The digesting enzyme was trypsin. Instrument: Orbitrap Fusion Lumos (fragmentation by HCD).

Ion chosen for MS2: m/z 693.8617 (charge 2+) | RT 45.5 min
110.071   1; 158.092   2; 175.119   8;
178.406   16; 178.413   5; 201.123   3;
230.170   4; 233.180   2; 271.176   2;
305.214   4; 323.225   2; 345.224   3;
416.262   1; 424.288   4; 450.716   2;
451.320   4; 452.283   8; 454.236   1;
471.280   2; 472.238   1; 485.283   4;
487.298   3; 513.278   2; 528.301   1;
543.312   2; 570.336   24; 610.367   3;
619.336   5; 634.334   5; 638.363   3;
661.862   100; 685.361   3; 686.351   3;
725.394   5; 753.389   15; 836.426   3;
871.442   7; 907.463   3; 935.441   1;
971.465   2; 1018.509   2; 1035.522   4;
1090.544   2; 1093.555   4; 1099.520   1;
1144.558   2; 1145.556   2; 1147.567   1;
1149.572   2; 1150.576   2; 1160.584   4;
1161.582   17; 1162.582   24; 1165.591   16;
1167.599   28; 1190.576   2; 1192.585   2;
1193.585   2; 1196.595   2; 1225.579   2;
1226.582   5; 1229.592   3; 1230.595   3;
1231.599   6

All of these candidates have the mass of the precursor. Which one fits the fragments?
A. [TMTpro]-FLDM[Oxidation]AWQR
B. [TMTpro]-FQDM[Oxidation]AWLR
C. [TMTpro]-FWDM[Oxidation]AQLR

Chosen: C ([TMTpro]-FWDM[Oxidation]AQLR). Matched b and y ion counts: 3 for A, 4 for B and 10 for C.

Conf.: 0.99
Fragment annotation:
| m/z | ion |
|---|---|
| 158.092 | y1-NH3 |
| 175.119 | y1 |
| 271.176 | y2-NH3 |
| 305.214 | tag ion |
| 416.262 | y3 |
| 424.288 | a1 |
| 452.283 | b1 |
| 487.298 | y4 |
| 570.336 | y5-CH4SO |
| 610.367 | a2 |
| 634.334 | y5 |
| 638.363 | b2 |
| 661.862 | precursor-CH4SO++ |
| 685.361 | y6-CH4SO |
| 725.394 | a3 |
| 753.389 | b3 |
| 836.426 | b4-CH4SO |
| 871.442 | y7-CH4SO |
| 907.463 | b5-CH4SO |
| 935.441 | y7 |
| 971.465 | b5 |
| 1035.522 | b6-CH4SO |
| 1099.520 | b6 |